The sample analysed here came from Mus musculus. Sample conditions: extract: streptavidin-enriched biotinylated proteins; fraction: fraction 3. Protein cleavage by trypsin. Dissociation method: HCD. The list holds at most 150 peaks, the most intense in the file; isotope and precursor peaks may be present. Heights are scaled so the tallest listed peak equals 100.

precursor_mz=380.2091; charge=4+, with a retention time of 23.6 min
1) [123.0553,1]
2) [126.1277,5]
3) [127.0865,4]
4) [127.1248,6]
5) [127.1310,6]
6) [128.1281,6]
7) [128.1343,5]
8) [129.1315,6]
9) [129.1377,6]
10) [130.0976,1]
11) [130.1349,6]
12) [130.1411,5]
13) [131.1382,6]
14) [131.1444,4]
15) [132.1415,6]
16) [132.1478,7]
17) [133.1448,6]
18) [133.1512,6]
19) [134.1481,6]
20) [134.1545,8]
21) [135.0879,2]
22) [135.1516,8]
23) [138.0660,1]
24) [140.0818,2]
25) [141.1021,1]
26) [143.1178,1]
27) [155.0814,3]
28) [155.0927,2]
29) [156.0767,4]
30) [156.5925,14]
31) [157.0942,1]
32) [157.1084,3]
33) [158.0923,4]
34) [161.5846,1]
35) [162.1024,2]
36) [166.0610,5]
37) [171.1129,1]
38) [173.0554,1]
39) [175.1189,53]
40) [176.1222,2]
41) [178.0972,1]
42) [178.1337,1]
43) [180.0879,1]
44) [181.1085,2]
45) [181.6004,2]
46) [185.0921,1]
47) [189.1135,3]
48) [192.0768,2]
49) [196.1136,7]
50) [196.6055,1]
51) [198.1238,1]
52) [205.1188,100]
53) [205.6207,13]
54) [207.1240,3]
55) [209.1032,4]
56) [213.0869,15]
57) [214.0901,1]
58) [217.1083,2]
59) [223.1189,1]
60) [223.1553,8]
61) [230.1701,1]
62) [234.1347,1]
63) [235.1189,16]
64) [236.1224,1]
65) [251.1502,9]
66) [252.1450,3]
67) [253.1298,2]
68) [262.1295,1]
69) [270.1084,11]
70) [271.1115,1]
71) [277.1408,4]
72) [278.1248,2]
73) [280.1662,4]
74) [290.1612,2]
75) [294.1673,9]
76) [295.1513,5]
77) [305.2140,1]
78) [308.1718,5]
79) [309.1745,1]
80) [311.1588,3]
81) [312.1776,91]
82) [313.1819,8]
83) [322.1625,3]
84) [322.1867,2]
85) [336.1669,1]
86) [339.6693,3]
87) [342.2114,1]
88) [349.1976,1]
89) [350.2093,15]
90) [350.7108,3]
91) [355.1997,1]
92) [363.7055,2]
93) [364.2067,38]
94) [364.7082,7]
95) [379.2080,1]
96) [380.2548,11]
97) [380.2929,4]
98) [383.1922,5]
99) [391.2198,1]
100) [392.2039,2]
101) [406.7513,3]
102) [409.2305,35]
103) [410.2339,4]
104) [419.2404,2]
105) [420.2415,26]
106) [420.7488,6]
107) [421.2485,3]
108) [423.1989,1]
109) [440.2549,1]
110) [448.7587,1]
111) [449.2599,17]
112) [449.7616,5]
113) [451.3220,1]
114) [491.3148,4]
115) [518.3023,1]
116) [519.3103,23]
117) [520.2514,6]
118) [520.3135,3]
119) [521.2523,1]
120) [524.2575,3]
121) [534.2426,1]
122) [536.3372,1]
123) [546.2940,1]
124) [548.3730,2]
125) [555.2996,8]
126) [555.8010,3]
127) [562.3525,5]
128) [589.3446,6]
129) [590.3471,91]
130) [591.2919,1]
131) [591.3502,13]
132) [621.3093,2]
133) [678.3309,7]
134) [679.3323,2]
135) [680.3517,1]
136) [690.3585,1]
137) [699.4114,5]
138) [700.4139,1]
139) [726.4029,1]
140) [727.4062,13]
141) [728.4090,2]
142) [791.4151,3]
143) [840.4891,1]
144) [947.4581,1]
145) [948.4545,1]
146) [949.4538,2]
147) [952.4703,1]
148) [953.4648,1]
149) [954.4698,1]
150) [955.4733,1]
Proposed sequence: [TMTpro]-DVAHLGPDPHR (99%)
Calculated mass: 1516.8071 Da; Error: +0.1 ppm; Explained intensity: 86%; Protein match: Dihydropyrimidinase-related protein 2 (Dpysl2, A0AAQ4VMY7); Protein positions: 70-80; Neutral mass: 1516.807 Da; Stretches of unproven order: none
Peak annotations: 126.1277 -> reporter ion, 127.0865 -> int. GP-CO, 127.1248 -> reporter ion, 127.1310 -> reporter ion, 128.1281 -> reporter ion, 128.1343 -> reporter ion, 129.1315 -> reporter ion, 129.1377 -> reporter ion, 130.1349 -> reporter ion, 130.1411 -> reporter ion, 131.1382 -> reporter ion, 131.1444 -> reporter ion, 132.1415 -> reporter ion, 132.1478 -> reporter ion, 133.1448 -> reporter ion, 133.1512 -> reporter ion, 134.1481 -> reporter ion, 134.1545 -> reporter ion, 135.1516 -> reporter ion, 143.1178 -> int. VA-CO, 155.0814 -> int. GP, 156.5925 -> y2++, 157.0942 -> y2++ iso1, 157.1084 -> y1-H2O+, 158.0923 -> y1-NH3+, 171.1129 -> int. VA, 175.1189 -> y1+, 176.1222 -> y1+ iso1, 181.1085 -> int. AH-CO, 185.0921 -> int. PD-CO, 196.6055 -> y3-NH3++, 205.1188 -> y3++, 205.6207 -> y3++ iso1, 207.1240 -> int. PH-CO, 209.1032 -> int. AH, 213.0869 -> int. PD, 214.0901 -> int. PD iso1, 223.1553 -> int. HL-CO, 235.1189 -> int. PH, 236.1224 -> int. PH iso1, 251.1502 -> int. HL, 270.1084 -> int. GPD, 271.1115 -> int. GPD iso1, 294.1673 -> y2-H2O+, 295.1513 -> y2-NH3+, 305.2140 -> cleaved tag, 308.1718 -> int. VAH, 309.1745 -> int. VAH iso1, 311.1588 -> y5++, 312.1776 -> y2+, 313.1819 -> y2+ iso1, 322.1867 -> int. AHL, 339.6693 -> y6++, 355.1997 -> b4-H2O++, 364.2067 -> b4++, 364.7082 -> b4++ iso1, 379.2080 -> int. AHLG, 383.1922 -> int. LGPD, 391.2198 -> y3-H2O+, 392.2039 -> y3-NH3+, 409.2305 -> y3+, 410.2339 -> y3+ iso1, 420.2415 -> b1+, 420.7488 -> b5++, 421.2485 -> b5++ iso1, 440.2549 -> b6-H2O++, 449.2599 -> b6++, 449.7616 -> b6++ iso1, 491.3148 -> a2+, 519.3103 -> b2+, 520.3135 -> b2+ iso1, 524.2575 -> y4+, 546.2940 -> b8-H2O++, 555.2996 -> b8++, 555.8010 -> b8++ iso1, 562.3525 -> a3+, 590.3471 -> b3+, 591.3502 -> b3+ iso1, 621.3093 -> y5+, 678.3309 -> y6+, 679.3323 -> y6+ iso1, 699.4114 -> a4+, 700.4139 -> a4+ iso1, 727.4062 -> b4+, 728.4090 -> b4+ iso1, 791.4151 -> y7+, 840.4891 -> b5+